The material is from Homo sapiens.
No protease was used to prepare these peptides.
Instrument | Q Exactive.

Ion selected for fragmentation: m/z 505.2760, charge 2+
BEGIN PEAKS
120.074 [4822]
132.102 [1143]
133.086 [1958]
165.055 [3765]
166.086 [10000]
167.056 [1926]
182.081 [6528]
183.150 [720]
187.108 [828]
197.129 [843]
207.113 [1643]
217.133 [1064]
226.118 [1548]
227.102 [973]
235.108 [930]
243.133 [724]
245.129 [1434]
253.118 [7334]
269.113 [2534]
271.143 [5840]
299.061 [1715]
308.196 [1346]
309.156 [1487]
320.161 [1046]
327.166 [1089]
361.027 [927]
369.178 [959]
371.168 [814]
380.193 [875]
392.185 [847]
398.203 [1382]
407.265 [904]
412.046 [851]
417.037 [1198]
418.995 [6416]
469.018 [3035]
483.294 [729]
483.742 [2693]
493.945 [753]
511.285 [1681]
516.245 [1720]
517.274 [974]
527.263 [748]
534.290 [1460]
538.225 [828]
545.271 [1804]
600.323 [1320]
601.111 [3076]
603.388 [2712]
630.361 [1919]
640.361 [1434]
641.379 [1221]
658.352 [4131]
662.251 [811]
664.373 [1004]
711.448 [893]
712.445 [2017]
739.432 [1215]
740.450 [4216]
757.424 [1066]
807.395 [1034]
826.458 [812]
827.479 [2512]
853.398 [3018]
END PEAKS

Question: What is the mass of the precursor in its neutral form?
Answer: Taking the proton mass 1.00728 off the m/z and then multiplying by 2 gives 1008.537 Da.

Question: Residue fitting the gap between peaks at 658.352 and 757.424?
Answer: A gap of 99.072 fits valine (V), residue mass 99.068.

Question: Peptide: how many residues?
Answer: Peptide length = 9 residues.

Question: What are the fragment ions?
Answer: y_1+ +F 166.086, y_2+ +S 253.118, b_2+ +FP 245.129, b_5+ +QTA 545.271, b_6+ +L 658.352, b_7+ +V 757.424, y_2-H2O+ 235.108, b_5-H2O+ 527.263, a_2+ 217.133, a_5+ 517.274, a_6+ 630.361, internal PQT-H2O 309.156, internal PQT 327.166, internal PQTA 398.203, internal PQTAL 511.285

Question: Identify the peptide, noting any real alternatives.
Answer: FPQTALVSF (confidence 0.99)

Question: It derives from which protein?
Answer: ER membrane protein complex subunit 1 (EMC1, Q8N766), residues 316 to 324.

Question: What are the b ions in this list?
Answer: b2, b5, b6 and b7.

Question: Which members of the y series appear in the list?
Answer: y1 and y2.